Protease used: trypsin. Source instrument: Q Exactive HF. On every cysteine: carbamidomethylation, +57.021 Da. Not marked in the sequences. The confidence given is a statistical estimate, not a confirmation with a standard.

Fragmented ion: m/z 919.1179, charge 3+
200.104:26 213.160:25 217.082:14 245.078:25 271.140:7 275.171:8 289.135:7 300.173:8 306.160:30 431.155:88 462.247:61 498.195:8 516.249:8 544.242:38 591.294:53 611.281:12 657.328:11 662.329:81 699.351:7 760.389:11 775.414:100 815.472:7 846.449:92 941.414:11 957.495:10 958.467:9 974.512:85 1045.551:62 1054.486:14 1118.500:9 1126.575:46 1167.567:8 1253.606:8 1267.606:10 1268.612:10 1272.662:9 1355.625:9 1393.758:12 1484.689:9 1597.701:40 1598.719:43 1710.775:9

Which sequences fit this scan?
DEWLISSAHDLSEGGLAQALAEGVMR - 99%

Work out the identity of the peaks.
y2 at 306.160, y4 at 462.247, y5 at 591.294, y6 at 662.329, y7 at 775.414, y8 at 846.449, y9 at 974.512, y10 at 1045.551, y13 at 1272.662, b2 at 245.078, b3 at 431.155, b4 at 544.242, b5 at 657.328, b11 at 1267.606, b15 at 1597.701, b16 at 1710.775, y2-NH3 at 289.135, y9-NH3 at 957.495, b23-NH3(2+) at 1167.567, a2 at 217.082, a4 at 516.249, internal AQ at 200.104, internal AQA at 271.140, internal WL at 300.173, b11 13C at 1268.612

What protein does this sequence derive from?
Phosphoribosylformylglycinamidine synthase subunit PurL (purL, A0AAJ5VBL7, Microbacterium maritypicum), residues 649 to 674.

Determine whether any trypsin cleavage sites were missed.
No missed cleavages.